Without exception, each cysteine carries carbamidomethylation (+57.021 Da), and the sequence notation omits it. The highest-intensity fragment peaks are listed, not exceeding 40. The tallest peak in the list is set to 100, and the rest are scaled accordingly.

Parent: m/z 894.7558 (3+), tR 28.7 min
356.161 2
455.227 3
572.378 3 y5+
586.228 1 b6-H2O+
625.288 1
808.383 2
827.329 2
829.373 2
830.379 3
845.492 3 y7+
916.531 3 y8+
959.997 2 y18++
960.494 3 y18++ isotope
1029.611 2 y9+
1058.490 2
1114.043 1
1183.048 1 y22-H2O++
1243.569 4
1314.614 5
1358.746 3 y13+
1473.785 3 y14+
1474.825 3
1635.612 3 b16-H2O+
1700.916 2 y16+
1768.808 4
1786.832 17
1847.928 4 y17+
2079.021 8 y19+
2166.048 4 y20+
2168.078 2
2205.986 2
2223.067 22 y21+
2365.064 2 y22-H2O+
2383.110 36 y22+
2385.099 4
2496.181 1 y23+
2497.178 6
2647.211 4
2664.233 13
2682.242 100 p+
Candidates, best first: {"EGICGSCAM[Oxidation]NIDGGNTLACLSPIKK": 0.99}
Modifications: oxidation on M9
Calculated mass: 2681.2281 Da
Backbone bonds with an ion: 14 of 24
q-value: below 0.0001
Neutral mass: 2681.246 Da

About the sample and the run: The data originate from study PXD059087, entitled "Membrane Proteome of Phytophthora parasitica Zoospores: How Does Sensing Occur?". Sample from Phytophthora nicotianae. Sample details: material: zoospore flagella membrane fraction; time: zoospore stage; medium: V8 liquid medium, then 2% water agar for 7 days, zoospores released in water; extract: membrane-enriched (Mem-PER), SDS-PAGE gel band in-gel tryptic digest. Peptides were generated by digestion with trypsin. The mass spectrometer was timsTOF Pro.